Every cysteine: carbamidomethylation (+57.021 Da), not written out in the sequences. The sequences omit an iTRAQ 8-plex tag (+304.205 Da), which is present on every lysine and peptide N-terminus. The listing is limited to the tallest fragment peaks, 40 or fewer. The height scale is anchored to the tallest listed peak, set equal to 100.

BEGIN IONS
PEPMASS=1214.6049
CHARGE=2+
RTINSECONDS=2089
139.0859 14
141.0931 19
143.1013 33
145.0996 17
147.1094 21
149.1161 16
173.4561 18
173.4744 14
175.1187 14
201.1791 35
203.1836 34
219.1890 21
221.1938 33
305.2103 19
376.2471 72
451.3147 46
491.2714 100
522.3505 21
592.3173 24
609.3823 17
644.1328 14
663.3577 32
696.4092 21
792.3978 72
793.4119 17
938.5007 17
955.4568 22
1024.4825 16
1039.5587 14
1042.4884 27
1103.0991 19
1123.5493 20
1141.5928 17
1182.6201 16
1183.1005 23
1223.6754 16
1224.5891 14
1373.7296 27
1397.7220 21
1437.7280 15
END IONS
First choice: ADTAEYSVM(ox)TTGGQSSAK
Est. probability: 99%
PTMs: oxidation on M9
Matched intensity: 52%
Bonds covered: 12 of 17
Neutral mass: 2427.195 Da
Peak assignments: 451.3147 y1 | 522.3505 y2 | 609.3823 y3 | 696.4092 y4 | 1039.5587 y8 | 376.2471 b1 | 491.2714 b2 | 592.3173 b3 | 663.3577 b4 | 792.3978 b5 | 955.4568 b6 | 1042.4884 b7 | 1024.4825 b7-H2O | 1123.5493 b8-H2O | 1224.5891 b9-CH4SO | 305.2103 whole tag

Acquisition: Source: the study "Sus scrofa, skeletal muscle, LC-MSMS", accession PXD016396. Sample from Sus scrofa domesticus. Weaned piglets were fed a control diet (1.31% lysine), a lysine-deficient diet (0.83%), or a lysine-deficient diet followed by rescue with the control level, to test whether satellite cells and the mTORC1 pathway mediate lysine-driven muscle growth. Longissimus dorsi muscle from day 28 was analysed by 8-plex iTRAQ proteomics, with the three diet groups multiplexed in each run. Conditions of this sample: run type: fraction series; strain: Duroc x Landrace x Large White crossbred; material: longissimus dorsi skeletal muscle; multiplexed diets: control (1.31% lysine), lysine deficiency (0.83% lysine), lysine rescue, pooled reference; fraction: 8. The digest was prepared with trypsin. Spectra were acquired by HCD fragmentation; the instrument was Orbitrap Fusion.